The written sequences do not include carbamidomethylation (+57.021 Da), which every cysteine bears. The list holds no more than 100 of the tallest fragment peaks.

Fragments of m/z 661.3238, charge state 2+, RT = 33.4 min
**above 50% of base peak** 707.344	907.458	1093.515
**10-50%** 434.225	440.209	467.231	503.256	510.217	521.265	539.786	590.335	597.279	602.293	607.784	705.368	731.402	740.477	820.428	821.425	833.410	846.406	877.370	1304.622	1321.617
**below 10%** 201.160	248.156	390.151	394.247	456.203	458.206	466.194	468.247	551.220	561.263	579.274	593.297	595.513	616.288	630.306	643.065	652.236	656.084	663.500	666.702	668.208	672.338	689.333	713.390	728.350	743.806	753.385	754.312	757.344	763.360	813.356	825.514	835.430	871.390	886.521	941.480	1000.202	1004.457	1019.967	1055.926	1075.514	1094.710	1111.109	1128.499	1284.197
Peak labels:
248.16 → y2
503.26 → y4-H2O
521.27 → y4
597.28 → b6-H2O
689.33 → y5-H2O
707.34 → y5
820.43 → y6
907.46 → y7
1075.51 → y9-H2O
1093.52 → y9
First choice: EVGESIWSWTK
How sure: confident
Modifications: none | Formula: C61H88N14O19 | Explained intensity: 42% | Bonds covered: 6 of 10 | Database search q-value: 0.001 | Protein: Heterokaryon incompatibility domain-containing protein (PDIGIT_LOCUS4805, A0A9W4UBM5) | Protein positions: 461-471 | Neutral mass: 1320.633 Da

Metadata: Organism: Periconia digitata. Sample conditions: strain: Y3 (CNCM I-4278); material: mycelium. Protease for the digest: trypsin. MS/MS acquired on timsTOF Pro.